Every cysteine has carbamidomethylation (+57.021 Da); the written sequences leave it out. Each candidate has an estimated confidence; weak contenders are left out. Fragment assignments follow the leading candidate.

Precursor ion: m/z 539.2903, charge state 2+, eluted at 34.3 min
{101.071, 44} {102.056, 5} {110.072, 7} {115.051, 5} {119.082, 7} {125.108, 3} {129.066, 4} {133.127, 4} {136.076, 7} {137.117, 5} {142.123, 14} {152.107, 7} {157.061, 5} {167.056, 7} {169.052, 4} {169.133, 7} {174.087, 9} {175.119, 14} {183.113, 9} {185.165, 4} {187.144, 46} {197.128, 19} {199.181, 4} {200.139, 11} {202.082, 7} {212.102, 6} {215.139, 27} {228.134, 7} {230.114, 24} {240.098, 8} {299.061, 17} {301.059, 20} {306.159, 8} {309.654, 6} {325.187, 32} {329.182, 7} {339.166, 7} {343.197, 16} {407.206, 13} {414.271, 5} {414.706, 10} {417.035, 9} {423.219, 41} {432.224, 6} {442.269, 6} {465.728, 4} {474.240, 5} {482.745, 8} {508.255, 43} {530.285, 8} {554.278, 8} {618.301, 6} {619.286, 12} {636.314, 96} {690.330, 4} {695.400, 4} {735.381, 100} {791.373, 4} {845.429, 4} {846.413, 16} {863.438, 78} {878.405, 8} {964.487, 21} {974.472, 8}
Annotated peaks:
- 175.119: y1
- 306.159: y2
- 407.206: y3
- 508.255: y4
- 636.314: y5
- 735.381: y6
- 863.438: y7
- 432.224: y7^2
- 964.487: y8
- 482.745: y8^2
- 215.139: b2
- 343.197: b3
- 442.269: b4
- 618.301: y5-H2O
- 619.286: y5-NH3
- 309.654: y5-H2O^2
- 845.429: y7-H2O
- 846.413: y7-NH3
- 423.219: y7-H2O^2
- 197.128: b2-H2O
- 325.187: b3-H2O
- 187.144: a2
- 414.271: a4
- 530.285: p-H2O^2
- 200.139: int. QV-CO
- 212.102: int. TQ-H2O
- 228.134: int. QV
- 230.114: int. TQ
- 329.182: int. TQV
- 101.071: imm Q
Proposed sequence: LTQVQTTMR
Assignment confidence: very high
Formula: C44H80N14O15S | Error: +1.1 ppm | Share of listed intensity explained: 75% | Cleavages seen: 8 of 8 | Protein match: Dynactin subunit 2 (DCTN2, Q13561) | Protein positions: 371-379 | Organism: Homo sapiens | Observed mass: 1076.566 Da

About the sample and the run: Material from Homo sapiens was analysed. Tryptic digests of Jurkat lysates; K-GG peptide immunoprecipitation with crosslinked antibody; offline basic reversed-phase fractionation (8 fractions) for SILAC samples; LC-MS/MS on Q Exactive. Recorded for this sample: strain: Jurkat; extract: K-GG peptide immunoprecipitation; method: SILAC triple labelling (light/medium/heavy), basic reversed-phase fractionation; fraction: basic reversed-phase fraction 5. Fragmentation method: HCD.